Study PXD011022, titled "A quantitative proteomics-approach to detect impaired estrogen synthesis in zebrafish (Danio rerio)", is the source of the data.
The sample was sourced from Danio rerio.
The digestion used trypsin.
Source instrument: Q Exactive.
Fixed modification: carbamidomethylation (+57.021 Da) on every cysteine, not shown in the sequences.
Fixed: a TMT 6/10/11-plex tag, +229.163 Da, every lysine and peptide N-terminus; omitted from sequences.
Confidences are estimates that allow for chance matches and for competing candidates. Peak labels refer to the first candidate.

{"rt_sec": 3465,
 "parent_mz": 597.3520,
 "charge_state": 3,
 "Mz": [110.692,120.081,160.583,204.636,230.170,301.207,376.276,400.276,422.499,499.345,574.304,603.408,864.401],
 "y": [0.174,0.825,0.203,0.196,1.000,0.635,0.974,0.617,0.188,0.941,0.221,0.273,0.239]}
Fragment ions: imm F (120.081); tag ion (230.170); b1 (301.207); y1 (376.276); b2 (400.276); b3 (499.345); y3 (603.408)
Matches:
1) AVVVFPTDENLK, probability 90%
Molecular formula: C77[13C]8H138N16[15N]2O23
Calculated monoisotopic mass: 1789.0391 Da
Mass error: -2.8 ppm
Explained intensity: 81%
Backbone bonds with an ion: 5 of 11
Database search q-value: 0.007
Species: Danio rerio
Measured neutral mass: 1789.034 Da